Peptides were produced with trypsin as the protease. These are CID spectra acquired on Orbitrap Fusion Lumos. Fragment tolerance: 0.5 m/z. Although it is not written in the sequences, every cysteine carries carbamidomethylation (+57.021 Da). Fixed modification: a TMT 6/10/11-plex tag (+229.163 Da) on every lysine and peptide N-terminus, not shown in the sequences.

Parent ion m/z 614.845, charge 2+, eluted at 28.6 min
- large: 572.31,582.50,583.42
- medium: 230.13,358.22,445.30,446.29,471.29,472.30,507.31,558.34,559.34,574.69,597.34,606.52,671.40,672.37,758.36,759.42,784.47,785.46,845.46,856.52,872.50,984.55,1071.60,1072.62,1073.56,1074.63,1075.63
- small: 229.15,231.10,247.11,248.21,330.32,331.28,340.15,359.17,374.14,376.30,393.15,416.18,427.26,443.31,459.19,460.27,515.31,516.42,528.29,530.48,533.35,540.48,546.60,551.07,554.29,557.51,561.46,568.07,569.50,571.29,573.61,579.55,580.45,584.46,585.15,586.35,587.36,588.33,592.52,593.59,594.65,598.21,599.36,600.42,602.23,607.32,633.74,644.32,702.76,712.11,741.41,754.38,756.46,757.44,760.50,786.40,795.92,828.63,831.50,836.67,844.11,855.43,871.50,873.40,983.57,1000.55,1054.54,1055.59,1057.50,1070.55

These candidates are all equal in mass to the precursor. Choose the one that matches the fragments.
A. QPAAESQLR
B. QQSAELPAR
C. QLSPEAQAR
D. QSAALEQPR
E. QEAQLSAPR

Best fit: C
Counting the matched b and y ions gives 5 for A, 8 for B, 13 for C, 8 for D and 5 for E.

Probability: 99%
Interpreted peaks:
330.32  a1
358.22  b1
443.31  a2
445.30  y4
471.29  b2
558.34  b3
671.40  y6
758.36  y7
784.47  b5
871.50  y8
983.57  b7